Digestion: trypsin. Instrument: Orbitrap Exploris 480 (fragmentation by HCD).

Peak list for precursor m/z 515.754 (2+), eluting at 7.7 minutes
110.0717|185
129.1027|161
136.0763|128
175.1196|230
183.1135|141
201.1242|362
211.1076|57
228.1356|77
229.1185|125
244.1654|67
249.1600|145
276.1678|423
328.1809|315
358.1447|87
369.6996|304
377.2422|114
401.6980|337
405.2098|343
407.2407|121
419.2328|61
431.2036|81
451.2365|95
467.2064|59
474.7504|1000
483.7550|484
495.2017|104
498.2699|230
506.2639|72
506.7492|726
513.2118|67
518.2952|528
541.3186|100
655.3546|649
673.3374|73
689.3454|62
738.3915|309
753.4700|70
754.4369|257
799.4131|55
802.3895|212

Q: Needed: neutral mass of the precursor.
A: 1029.493 Da, found by subtracting 1.00728 from the m/z and multiplying the difference by 2.

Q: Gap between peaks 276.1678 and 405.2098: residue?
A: Peak-to-peak difference 129.0420; matches glutamate (E), residue mass 129.0426.

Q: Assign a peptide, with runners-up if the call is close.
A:
  EVM[Oxidation]HIETR	firm

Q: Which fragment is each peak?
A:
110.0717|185 immonium H
129.1027|161 unknown
136.0763|128 unknown
175.1196|230 y1
183.1135|141 unknown
201.1242|362 a2
211.1076|57 b2-18
228.1356|77 unknown
229.1185|125 b2
244.1654|67 unknown
249.1600|145 unknown
276.1678|423 y2
328.1809|315 y5(2+)
358.1447|87 b3-18
369.6996|304 y6-64(2+)
377.2422|114 unknown
401.6980|337 y6(2+)
405.2098|343 y3
407.2407|121 unknown
419.2328|61 y7-64(2+)
431.2036|81 unknown
451.2365|95 y7(2+)
467.2064|59 unknown
474.7504|1000 unknown
483.7550|484 prec-64(2+)
495.2017|104 b4-18
498.2699|230 unknown
506.2639|72 unknown
506.7492|726 prec-18(2+)
513.2118|67 b4
518.2952|528 y4
541.3186|100 unknown
655.3546|649 y5
673.3374|73 unknown
689.3454|62 unknown
738.3915|309 y6-64
753.4700|70 unknown
754.4369|257 unknown
799.4131|55 unknown
802.3895|212 y6

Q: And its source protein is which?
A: Diaminopimelate epimerase (dapF, A0A1M6BQT5, Desulfofundulus thermosubterraneus), residues 94 to 101.

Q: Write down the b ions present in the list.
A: b2 and b4.

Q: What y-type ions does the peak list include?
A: y1, y2, y3, y4, y5, y6 and y7.

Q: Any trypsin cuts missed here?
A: None.